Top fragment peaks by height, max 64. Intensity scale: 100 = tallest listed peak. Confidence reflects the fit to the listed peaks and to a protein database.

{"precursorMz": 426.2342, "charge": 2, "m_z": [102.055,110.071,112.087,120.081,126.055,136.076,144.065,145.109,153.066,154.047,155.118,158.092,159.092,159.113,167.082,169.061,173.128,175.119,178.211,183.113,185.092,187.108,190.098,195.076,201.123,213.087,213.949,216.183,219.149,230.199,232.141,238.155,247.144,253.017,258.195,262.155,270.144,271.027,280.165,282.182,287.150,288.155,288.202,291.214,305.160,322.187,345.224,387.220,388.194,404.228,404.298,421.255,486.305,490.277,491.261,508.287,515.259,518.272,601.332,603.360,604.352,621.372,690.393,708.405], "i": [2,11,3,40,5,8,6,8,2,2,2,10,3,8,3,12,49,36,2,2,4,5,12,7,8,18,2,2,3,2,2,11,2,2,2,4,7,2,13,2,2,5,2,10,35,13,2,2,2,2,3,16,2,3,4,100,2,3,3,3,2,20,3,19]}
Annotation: 508.287: y4; 173.128: int(SL-CO); 120.081: F immonium; 175.119: y1; 305.160: y2-NH3; 621.372: y5; 708.405: y6; 213.087: b2-H2O; 421.255: y3; 322.187: y2; 158.092: y1-NH3; 201.123: int(SL); 159.113: int(SV-CO); 270.144: int(SLS-H2O); 144.065: b1; 288.155: int(SLS); 187.108: int(SV); 491.261: y4-NH3; 690.393: y6-H2O; 219.149: int(VF-CO); 112.087: R-NH3 immonium; 603.360: y5-H2O; 490.277: y4-H2O; 247.144: int(VF); 404.228: y3-NH3; 183.113: int(SL-H2O)
Possible peptides:
* (ac)-TSLSVFR (near certain)
Chemical formula: C38H62N10O12; Mass error: -1.2 ppm; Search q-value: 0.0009; From protein: Putative aspartate aminotransferase, cytoplasmic 2 (Got1l1, Q7TSV6); Protein positions: 2-8; Neutral mass: 850.454 Da; Residues whose order the peaks leave open: none

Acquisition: organism=Mus musculus. Protease for the digest: trypsin. Acquisition instrument: Q Exactive.